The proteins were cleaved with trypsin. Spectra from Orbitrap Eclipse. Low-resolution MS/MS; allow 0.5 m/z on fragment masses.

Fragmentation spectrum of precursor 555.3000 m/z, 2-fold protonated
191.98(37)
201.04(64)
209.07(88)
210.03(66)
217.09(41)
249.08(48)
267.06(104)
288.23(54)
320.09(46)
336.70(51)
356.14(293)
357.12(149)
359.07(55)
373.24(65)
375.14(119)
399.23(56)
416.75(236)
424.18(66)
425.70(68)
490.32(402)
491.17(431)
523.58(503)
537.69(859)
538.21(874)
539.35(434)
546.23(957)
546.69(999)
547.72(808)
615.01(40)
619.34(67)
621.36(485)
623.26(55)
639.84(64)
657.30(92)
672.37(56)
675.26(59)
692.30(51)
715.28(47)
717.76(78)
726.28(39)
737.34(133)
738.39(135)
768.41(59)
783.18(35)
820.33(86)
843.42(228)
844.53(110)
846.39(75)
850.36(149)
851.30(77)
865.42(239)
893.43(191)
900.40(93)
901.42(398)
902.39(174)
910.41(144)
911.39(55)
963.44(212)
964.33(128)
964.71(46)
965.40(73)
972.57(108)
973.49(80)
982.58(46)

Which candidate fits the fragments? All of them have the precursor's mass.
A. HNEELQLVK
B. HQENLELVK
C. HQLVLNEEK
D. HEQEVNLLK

HEQEVNLLK, listed as D.

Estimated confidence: 99%
Peaks accounted for:
  249.08 b2-H2O+
  267.06 b2+
  356.14 y3-NH3+
  373.24 y3+
  546.69 parent-H2O++
  623.26 b5+
  715.28 y6+
  737.34 b6+
  843.42 y7+
  844.53 y7+ M+1
  850.36 b7+
  851.30 b7+ M+1
  963.44 b8+
  964.33 b8+ M+1
  972.57 y8+
  973.49 y8+ M+1